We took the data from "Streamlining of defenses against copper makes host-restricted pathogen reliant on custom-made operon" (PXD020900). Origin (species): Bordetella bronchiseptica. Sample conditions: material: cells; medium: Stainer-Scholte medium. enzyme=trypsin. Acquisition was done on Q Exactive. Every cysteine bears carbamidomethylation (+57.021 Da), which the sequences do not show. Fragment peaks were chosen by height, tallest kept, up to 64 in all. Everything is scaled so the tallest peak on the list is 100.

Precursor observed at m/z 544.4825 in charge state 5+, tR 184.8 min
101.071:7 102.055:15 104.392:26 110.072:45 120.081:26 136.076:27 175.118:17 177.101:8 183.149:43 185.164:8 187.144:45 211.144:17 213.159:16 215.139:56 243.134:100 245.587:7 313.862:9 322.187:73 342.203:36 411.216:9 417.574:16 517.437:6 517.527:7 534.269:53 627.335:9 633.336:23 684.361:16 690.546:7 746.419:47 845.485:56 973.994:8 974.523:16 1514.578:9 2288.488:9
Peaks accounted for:
101.071  Imm-Q
102.055  Imm-E
110.072  Imm-H
120.081  Imm-F
136.076  Imm-Y
175.118  y1
187.144  a2
215.139  b2
322.187  int HAL
411.216  y7^2
627.335  y5
684.361  y6
Shortlist: {"TLPLYGVQFHPESVLSEHGHALMR": "60%"}